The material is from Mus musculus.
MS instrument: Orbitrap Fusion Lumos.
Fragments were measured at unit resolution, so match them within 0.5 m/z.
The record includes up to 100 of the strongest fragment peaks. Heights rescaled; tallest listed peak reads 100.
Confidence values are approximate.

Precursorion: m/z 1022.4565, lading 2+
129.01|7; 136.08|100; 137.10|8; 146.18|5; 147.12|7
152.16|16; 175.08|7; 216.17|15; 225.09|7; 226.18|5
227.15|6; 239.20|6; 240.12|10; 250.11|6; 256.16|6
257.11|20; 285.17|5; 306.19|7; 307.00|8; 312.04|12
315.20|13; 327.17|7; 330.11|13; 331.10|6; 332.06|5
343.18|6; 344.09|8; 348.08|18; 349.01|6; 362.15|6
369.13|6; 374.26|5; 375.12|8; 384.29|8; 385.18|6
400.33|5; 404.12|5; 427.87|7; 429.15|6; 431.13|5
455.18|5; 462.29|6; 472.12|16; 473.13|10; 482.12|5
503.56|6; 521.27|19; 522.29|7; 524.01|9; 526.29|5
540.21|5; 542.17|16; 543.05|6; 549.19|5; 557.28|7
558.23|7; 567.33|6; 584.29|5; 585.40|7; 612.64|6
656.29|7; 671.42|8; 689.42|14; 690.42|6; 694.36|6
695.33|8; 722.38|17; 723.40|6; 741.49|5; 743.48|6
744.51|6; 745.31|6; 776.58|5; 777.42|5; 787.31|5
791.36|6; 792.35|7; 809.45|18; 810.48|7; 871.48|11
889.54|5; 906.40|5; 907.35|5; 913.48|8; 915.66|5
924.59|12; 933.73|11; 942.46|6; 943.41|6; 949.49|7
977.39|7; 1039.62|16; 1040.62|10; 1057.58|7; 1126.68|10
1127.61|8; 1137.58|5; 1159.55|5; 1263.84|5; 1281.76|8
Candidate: SQQQLHSPALS(ph)PAHS(ph)PAK, firm
Share of listed intensity explained: 28%; Bond coverage: 12 of 17; From protein: Protein bassoon (Bsn, O88737); Location: 235-252; Organism: Mus musculus; Observed mass: 2042.898 Da; Residues the ladder does not order: S1-Q2, L10-S11, P12-H14, P16-A17
Fragment ions:
| m/z | ion |
|---|---|
| 521.27 | y5-H3PO4 |
| 809.45 | b7 |
| 722.38 | b6 |
| 472.12 | b4 |
| 216.17 | b2 |
| 689.42 | y7-H3PO4 |
| 315.20 | y3 |
| 344.09 | b3 |
| 384.29 | y4-H3PO4 |
| 522.29 | y5-H3PO4 iso1 |
| 810.48 | b7 iso1 |
| 977.39 | b9 |
| 585.40 | b5 |
| 792.35 | b7-NH3 |
| 557.28 | a5 |
| 147.12 | y1 |
| 327.17 | b3-NH3 |
| 694.36 | a6 |
| 791.36 | b7-H2O |
| 723.40 | b6 iso1 |
| 567.33 | b5-H2O |
| 906.40 | b8 |
| 1137.58 | y11-H3PO4 |
| 455.18 | b4-NH3 |
| 1159.55 | b11-H3PO4 |
| 889.54 | b8-NH3 |
| 482.12 | y4 |
| 787.31 | y7 |